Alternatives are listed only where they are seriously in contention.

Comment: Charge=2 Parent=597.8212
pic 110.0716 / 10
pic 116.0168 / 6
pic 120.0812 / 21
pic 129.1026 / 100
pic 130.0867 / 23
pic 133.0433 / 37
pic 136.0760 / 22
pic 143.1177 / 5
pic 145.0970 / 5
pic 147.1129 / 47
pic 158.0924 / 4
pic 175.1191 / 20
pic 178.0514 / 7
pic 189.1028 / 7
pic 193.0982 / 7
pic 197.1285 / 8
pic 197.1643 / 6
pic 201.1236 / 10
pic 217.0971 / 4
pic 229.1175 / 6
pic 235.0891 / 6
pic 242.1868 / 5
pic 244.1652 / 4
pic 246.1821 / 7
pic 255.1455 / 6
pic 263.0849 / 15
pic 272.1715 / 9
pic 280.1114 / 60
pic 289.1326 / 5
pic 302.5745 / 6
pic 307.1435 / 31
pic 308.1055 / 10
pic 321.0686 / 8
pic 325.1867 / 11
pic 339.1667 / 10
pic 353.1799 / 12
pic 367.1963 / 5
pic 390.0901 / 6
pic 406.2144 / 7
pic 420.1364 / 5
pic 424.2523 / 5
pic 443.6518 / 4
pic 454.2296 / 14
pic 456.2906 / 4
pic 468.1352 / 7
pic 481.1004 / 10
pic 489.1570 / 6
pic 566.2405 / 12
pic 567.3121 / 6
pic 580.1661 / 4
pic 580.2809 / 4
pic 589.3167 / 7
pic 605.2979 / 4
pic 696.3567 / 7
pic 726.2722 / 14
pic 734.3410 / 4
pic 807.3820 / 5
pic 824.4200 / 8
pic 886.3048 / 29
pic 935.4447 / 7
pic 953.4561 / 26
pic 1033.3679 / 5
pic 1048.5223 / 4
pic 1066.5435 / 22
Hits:
1) KLEQEISGYK 0.99
PTMs: none | Formula: C53H87N13O18 | Mass error: -1.1 ppm | Matched intensity: 38% | Protein: Myosin heavy chain, muscle (GEV33_005107, A0A8J6HQ90) | Residues: 1344-1353 | Protein's organism: Tenebrio molitor
Peak assignments: 129.1026 = y1-H2O+; 130.0867 = y1-NH3+; 136.0760 = imm Y; 147.1129 = y1+; 242.1868 = b2+; 367.1963 = y3+; 406.2144 = b7-NH3++; 454.2296 = y4+; 567.3121 = y5+; 696.3567 = y6+; 807.3820 = y7-NH3+; 824.4200 = y7+; 935.4447 = y8-H2O+; 953.4561 = y8+; 1048.5223 = b9+; 1066.5435 = y9+
Probable second peptide in the scan: C[Carbamidomethyl]FC[Carbamidomethyl]C[Carbamidomethyl]C[Carbamidomethyl]VC[Carbamidomethyl]K (2+), giving 307.1435 = y2+; 308.1055 = b2+; 468.1352 = b3+; 566.2405 = y4+; 726.2722 = y5+; 886.3048 = y6+; 1033.3679 = y7+

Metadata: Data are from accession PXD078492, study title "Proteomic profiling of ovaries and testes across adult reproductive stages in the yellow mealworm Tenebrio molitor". Sample origin: Tenebrio molitor. Conditions of this sample: material: ovary; time: 1 days post-eclosion. enzyme=trypsin. Recorded with HCD fragmentation (instrument: Q Exactive HF).